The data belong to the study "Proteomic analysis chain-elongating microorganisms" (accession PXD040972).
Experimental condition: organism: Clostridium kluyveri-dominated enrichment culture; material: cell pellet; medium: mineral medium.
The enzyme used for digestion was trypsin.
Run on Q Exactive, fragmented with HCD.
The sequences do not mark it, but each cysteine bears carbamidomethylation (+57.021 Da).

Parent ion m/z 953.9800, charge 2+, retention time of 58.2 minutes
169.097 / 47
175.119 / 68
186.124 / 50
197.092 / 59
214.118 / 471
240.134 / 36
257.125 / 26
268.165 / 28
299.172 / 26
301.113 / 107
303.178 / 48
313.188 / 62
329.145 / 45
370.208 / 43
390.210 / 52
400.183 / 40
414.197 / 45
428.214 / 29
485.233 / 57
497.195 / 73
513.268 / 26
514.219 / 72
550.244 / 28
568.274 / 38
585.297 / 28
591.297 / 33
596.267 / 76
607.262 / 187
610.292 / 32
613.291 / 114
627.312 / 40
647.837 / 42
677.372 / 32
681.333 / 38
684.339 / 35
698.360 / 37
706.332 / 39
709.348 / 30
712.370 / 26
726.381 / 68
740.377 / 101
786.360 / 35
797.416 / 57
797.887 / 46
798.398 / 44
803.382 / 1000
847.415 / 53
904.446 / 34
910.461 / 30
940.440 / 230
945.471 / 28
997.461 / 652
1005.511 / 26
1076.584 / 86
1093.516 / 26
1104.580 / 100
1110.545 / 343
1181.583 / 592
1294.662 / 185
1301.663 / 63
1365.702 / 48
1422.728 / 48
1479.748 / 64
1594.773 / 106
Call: VNVN(deam)GGAIALGHPVGCSGAR (prob. 99%)
Mods: deamidation on N4
Chemical formula: C79H131N27O26S
Calculated mass: 1905.9479 Da
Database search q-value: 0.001
Precursor neutral mass: 1905.945 Da
Residues the ladder does not order: G18-A19
Peaks accounted for:
169.097 / 47 unassigned
175.119 / 68 y1
186.124 / 50 a2
197.092 / 59 b2-NH3
214.118 / 471 b2
240.134 / 36 unassigned
257.125 / 26 unassigned
268.165 / 28 unassigned
299.172 / 26 internal GGAI
301.113 / 107 internal N(deam)GGA
303.178 / 48 y3
313.188 / 62 b3
329.145 / 45 internal NVN(deam)
370.208 / 43 unassigned
390.210 / 52 y4
400.183 / 40 unassigned
414.197 / 45 unassigned
428.214 / 29 b4
485.233 / 57 b5
497.195 / 73 unassigned
513.268 / 26 unassigned
514.219 / 72 unassigned
550.244 / 28 y5
568.274 / 38 unassigned
585.297 / 28 a7
591.297 / 33 y12++
596.267 / 76 b7-NH3
607.262 / 187 y6
610.292 / 32 unassigned
613.291 / 114 b7
627.312 / 40 unassigned
647.837 / 42 y13++
677.372 / 32 unassigned
681.333 / 38 unassigned
684.339 / 35 unassigned
698.360 / 37 unassigned
706.332 / 39 y7
709.348 / 30 b8-NH3
712.370 / 26 unassigned
726.381 / 68 b8
740.377 / 101 y16++
786.360 / 35 y8-NH3
797.416 / 57 b9
797.887 / 46 y17++
798.398 / 44 unassigned
803.382 / 1000 y8
847.415 / 53 y18++
904.446 / 34 y19++
910.461 / 30 unassigned
940.440 / 230 y9
945.471 / 28 parent-NH3++
997.461 / 652 y10
1005.511 / 26 unassigned
1076.584 / 86 a12
1093.516 / 26 y11-NH3
1104.580 / 100 b12
1110.545 / 343 y11
1181.583 / 592 y12
1294.662 / 185 y13
1301.663 / 63 unassigned
1365.702 / 48 y14
1422.728 / 48 y15
1479.748 / 64 y16
1594.773 / 106 y17